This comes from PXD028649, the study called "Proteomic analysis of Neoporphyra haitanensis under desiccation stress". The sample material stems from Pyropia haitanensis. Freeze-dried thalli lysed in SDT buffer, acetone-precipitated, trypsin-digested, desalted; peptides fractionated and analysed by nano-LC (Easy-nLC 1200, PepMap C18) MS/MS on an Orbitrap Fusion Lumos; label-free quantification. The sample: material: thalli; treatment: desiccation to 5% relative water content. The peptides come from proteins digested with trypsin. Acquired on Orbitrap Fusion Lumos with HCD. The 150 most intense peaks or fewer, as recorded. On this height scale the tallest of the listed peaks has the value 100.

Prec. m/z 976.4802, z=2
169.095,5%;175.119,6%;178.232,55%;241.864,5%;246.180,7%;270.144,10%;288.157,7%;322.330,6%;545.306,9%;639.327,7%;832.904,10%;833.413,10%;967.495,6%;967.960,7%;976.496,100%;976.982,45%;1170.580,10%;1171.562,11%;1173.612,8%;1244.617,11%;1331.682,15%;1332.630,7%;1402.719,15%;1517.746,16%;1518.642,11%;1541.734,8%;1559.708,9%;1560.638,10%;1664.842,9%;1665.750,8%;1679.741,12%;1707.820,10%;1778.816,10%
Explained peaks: 246.180 [y2 +VK]; 1173.612 [y10]; 1244.617 [y11 +A]; 1331.682 [y12 +S]; 1402.719 [y13 +A]; 1517.746 [y14 +D]; 832.904 [y15 2+ +F]; 288.157 [b3 +SSI]; 1559.708 [b15]; 270.144 [b3-H2O]; 967.960 [prec-NH3 2+]; 833.413 [y15 2+ iso1]
Suggested sequence: SSIFDASAGIMLNETFVK with a sodium ion in place of a proton (+21.982 Da); the site is not settled (confidence 40%); else other (confidence 60%)
Precursor neutral mass: 1950.946 Da